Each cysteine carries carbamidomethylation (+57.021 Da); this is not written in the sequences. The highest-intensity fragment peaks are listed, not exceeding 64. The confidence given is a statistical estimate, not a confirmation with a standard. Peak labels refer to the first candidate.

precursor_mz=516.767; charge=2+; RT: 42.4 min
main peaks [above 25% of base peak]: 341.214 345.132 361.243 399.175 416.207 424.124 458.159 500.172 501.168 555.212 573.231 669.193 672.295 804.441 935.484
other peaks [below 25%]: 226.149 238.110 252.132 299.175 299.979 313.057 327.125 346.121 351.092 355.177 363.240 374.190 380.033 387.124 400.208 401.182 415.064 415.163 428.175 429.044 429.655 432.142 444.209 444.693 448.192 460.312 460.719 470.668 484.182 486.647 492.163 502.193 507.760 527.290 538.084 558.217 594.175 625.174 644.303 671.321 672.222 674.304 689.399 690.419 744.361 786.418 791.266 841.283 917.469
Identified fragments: y3 +ITK (361.24), y4 +V (460.31), y8 (804.44), y9 +M (935.48), b5 (502.19), b6 +A (573.23), b7 +V (672.30), y9-18 (917.47), b5-18 (484.18), a7 (644.30), p-18^2+ (507.76)
Sequence: PMDGTAVITK
Confidence: high, 98%
Mods: none
Bond coverage: 5 of 9
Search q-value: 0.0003
Neutral mass: 1031.519 Da
Peptide ends: one end was not made by the enzyme

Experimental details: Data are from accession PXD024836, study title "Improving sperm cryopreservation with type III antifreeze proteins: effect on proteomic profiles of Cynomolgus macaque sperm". Digested with trypsin. MS instrument: timsTOF Pro.